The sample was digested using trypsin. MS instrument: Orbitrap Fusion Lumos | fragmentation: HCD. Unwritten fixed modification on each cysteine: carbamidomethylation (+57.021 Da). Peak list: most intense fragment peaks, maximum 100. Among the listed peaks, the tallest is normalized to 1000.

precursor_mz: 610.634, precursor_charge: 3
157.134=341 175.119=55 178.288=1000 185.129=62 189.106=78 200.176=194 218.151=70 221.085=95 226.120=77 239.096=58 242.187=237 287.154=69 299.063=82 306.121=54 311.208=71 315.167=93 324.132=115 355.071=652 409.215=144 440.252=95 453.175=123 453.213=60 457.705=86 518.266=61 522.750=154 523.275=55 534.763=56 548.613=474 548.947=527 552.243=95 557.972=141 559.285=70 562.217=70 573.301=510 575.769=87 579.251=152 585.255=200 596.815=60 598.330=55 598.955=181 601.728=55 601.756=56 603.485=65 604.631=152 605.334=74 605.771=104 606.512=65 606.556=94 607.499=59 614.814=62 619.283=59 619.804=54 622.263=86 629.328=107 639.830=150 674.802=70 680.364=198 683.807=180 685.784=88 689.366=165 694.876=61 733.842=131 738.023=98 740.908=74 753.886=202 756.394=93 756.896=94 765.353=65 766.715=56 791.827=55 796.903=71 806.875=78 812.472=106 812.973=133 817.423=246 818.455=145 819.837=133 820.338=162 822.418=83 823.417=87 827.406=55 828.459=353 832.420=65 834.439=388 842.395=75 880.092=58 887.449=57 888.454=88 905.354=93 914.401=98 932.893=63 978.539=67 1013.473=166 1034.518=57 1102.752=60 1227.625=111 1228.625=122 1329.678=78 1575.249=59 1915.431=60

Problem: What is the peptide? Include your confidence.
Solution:
1) GEHEVSFQVHSEVFAK: 99%

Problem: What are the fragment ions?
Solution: 548.95 y14+++ iso1; 548.61 y14+++; 817.42 y7+; 753.89 y13++; 680.36 y6+; 683.81 b12++; 1013.47 b9+; 689.37 y12++; 604.63 parent-H2O+++; 639.83 y11++; 409.22 y7++; 453.18 b4+; 324.13 b3+; 914.40 b8+; 552.24 b5+; 575.77 b10++; 457.71 b8++; 822.42 y14++; 806.88 b14++; 842.40 b15++; 674.80 b12-H2O++; 218.15 y2+; 453.21 internal HEVS; 619.28 b11++; 306.12 b3-H2O+